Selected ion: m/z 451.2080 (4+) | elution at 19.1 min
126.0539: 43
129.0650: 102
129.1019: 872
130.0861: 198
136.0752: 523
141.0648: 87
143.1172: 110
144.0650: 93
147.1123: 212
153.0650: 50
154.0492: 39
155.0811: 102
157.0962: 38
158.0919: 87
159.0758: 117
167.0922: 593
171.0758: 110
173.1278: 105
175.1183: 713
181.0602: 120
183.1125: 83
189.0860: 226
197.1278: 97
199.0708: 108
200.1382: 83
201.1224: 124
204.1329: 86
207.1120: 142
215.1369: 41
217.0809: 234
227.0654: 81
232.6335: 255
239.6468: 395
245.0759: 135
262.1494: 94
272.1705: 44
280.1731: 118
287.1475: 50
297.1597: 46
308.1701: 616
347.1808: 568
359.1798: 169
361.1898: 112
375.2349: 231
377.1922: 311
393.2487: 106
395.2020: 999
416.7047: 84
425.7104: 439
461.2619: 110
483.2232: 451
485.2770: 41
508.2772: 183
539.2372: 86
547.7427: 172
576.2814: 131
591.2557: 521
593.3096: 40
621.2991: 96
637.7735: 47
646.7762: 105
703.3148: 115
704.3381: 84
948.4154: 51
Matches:
1. (+57.02)-HLSPESEDEQDFRR	low
2. H(+57.02)LSPESEDEQDFRR	very low
The doubt is over which residue is modified.
Precursor neutral mass: 1800.803 Da
Peak assignments, assuming the first:
mz,ion
175.1183,y1
239.6468,y3^2
593.3096,y4
297.1597,y4^2
361.1898,y5^2
425.7104,y6^2
483.2232,y7^2
547.7427,y8^2
591.2557,y9^2
308.1701,b2
395.2020,b3
621.2991,b5
158.0919,y1-NH3
461.2619,y3-NH3
576.2814,y4-NH3
704.3381,y5-NH3
416.7047,y6-H2O^2
948.4154,y7-NH3
646.7762,y10-H2O^2
377.1922,b3-H2O
167.0922,a1
280.1731,a2
173.1278,internal LS-CO
183.1125,internal LS-H2O
189.0860,internal ES-CO
199.0708,internal ES-H2O
201.1224,internal LS
217.0809,internal ES
227.0654,internal ED-H2O
245.0759,internal ED

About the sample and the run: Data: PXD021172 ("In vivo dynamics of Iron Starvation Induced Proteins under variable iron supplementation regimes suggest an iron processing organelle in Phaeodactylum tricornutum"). The sample was prepared from Phaeodactylum tricornutum. Sample details: material: cells. Proteolysis: trypsin. Instrument | Q Exactive Plus.